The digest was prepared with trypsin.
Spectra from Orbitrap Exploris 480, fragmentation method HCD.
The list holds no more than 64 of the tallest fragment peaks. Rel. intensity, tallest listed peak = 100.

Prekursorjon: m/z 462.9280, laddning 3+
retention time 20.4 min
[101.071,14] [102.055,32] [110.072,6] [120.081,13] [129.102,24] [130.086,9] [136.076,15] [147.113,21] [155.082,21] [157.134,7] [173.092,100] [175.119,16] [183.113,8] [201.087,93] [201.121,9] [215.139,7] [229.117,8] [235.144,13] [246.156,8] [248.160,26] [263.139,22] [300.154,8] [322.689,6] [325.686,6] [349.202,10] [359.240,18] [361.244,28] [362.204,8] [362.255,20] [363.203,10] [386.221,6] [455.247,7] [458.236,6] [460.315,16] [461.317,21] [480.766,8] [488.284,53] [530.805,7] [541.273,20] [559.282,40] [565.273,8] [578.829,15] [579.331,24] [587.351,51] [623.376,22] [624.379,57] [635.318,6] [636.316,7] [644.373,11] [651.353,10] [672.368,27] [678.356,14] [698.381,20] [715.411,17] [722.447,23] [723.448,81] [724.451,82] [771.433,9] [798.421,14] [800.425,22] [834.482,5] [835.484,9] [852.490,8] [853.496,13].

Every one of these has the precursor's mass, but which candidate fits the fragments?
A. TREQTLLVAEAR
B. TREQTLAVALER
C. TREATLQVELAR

Best fit: C

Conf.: 99%
Matched peaks:
* 175.119 = y1
* 246.156 = y2
* 359.240 = y3
* 488.284 = y4
* 587.351 = y5
* 715.411 = y6
* 458.236 = b4
* 559.282 = b5
* 672.368 = b6
* 800.425 = b7
* 698.381 = y6-17
* 349.202 = y6-18^2
* 541.273 = b5-18
* 644.373 = a6
* 101.071 = immonium Q
* 102.055 = immonium E
Another precursor seems to contribute: AEVYVLTK (2+, m/z 461.77): y1 147.113, b2 201.087, y2 248.160, b3 300.154, y3 361.244, y4 460.315, y5 623.376, y6 722.447